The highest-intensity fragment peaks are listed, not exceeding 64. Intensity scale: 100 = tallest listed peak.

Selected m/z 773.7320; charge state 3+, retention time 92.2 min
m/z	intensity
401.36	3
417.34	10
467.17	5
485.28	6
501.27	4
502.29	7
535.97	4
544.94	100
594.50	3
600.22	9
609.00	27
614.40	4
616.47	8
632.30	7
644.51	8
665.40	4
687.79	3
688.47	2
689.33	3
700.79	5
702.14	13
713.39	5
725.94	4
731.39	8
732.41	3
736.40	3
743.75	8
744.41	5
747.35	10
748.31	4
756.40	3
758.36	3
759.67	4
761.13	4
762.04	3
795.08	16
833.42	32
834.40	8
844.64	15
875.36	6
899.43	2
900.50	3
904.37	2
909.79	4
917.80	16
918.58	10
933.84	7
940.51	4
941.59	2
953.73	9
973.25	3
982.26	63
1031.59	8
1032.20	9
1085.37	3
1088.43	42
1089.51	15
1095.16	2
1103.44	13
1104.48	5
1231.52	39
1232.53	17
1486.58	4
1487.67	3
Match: GSLVGAFVWDAKPSAPAYTPER - 99%
Calculated monoisotopic mass: 2318.1695 Da; Cleavages seen: 14 of 21; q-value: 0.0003; Measured neutral mass: 2318.174 Da; Order not fixed by the main ion series: G1-L3, P13-S14, A17-Y18, T19-R22
Peak annotations: {"y7^2": 417.34, "b6-H2O": 467.17, "y4": 502.29, "y10^2": 544.94, "y11-NH3^2 or y11-H2O^2": 600.22, "y11^2": 609.00, "b12^2": 616.47, "b7": 632.30, "y12^2": 644.51, "y13^2": 702.14, "b8-H2O": 713.39, "b8": 731.39, "b8 isotope": 732.41, "y6": 736.40, "b15^2": 743.75, "y14^2": 795.08, "y7": 833.42, "y7 isotope": 834.40, "y15^2": 844.64, "b9-H2O": 899.43, "y8": 904.37, "y16^2": 917.80, "y17^2": 953.73, "y18^2": 982.26, "y19^2": 1031.59, "y10": 1088.43, "y10 isotope": 1089.51, "b11": 1103.44, "b11 isotope": 1104.48, "b12": 1231.52, "b12 isotope": 1232.53, "b15": 1486.58, "b15 isotope": 1487.67}

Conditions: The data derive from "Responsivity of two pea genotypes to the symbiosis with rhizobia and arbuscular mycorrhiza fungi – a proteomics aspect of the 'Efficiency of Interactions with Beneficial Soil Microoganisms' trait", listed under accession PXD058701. Organism: Lathyrus oleraceus. Sample conditions: strain: k-3358 (low responsive); material: root; treatment: non-inoculated control; time: 4 weeks growth; medium: non-sterile soil. Digestion protease: trypsin. Precursors were fragmented using CID; instrument: LTQ Orbitrap. The fragment scans are low resolution (about ±0.5 m/z).